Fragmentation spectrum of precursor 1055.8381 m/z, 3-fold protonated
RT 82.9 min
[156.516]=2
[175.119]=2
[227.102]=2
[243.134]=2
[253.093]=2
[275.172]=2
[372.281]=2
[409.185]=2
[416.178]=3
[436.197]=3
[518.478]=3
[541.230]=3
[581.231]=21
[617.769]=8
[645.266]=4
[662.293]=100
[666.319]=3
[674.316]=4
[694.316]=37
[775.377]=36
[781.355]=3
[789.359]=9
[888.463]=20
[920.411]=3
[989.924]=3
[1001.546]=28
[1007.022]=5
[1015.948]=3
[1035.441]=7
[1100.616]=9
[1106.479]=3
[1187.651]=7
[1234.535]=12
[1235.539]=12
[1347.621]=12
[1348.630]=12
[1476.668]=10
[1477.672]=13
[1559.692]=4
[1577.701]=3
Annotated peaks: 175.119 (y1+ +R) | 436.197 (y3+ +C[Carbamidomethyl]T) | 662.293 (y5+ +PE) | 775.377 (y6+ +I) | 888.463 (y7+ +I) | 1001.546 (y8+ +I) | 1100.616 (y9+ +V) | 1187.651 (y10+ +S) | 409.185 (b4+) | 581.231 (b5+ +D[Carbamidomethyl]) | 694.316 (b6+ +I) | 920.411 (b8+ +PE) | 1035.441 (b9+ +D) | 1106.479 (b10+ +A) | 1234.535 (b11+ +Q) | 617.769 (b11++) | 1347.621 (b12+ +L) | 674.316 (b12++) | 1476.668 (b13+ +E) | 1577.701 (b14+ +T) | 789.359 (b14++) | 645.266 (y5-NH3+) | 1559.692 (b14-H2O+) | 666.319 (a6+) | 227.102 (internal PE) | 243.134 (internal LE) | 416.178 (internal TAEN) | 541.230 (internal PEDAQ) | 1235.539 (b11+ M+1) | 1348.630 (b12+ M+1) | 1477.672 (b13+ M+1)
Best match: DGVHD[Carbamidomethyl]IPEDAQLETAENSSVIIIPEC[Carbamidomethyl]TR
Certainty: low, 55%
Competing matches: DGVH[Carbamidomethyl]DIPEDAQLETAENSSVIIIPEC[Carbamidomethyl]TR - very low, 25%
Measured neutral mass: 3164.492 Da

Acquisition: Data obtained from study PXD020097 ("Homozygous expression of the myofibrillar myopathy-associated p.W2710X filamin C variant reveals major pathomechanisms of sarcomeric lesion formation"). The sample comes from Mus musculus. Sample details: material: soleus muscle fiber sarcoplasm, laser-microdissected; extract: tryptic digest. The peptides come from proteins digested with trypsin. Data acquired on Q Exactive.